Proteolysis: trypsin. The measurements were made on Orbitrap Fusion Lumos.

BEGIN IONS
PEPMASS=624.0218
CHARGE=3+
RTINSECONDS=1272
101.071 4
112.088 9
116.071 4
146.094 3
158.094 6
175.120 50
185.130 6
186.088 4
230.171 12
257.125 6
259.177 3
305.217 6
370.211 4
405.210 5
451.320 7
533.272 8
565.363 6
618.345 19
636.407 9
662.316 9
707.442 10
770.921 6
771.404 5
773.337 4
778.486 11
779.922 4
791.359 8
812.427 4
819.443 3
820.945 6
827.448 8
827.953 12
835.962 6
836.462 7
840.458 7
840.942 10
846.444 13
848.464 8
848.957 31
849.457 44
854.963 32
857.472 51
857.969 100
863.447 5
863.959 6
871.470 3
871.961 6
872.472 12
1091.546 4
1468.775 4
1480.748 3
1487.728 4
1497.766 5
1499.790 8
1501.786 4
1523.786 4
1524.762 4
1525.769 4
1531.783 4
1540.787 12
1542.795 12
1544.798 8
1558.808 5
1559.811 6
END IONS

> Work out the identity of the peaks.
y1: 175.120
y3: 405.210
y4: 533.272
y5: 662.316
y6: 791.359
b8++: 848.464
y1-NH3: 158.094
y6-H2O: 773.337
prec-NH3+++: 618.345
Imm-Q: 101.071
Imm-R-NH3: 112.088
whole tag: 305.217

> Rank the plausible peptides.
[TMTpro]-K[TMTpro]WREEQTER
Conf.: very high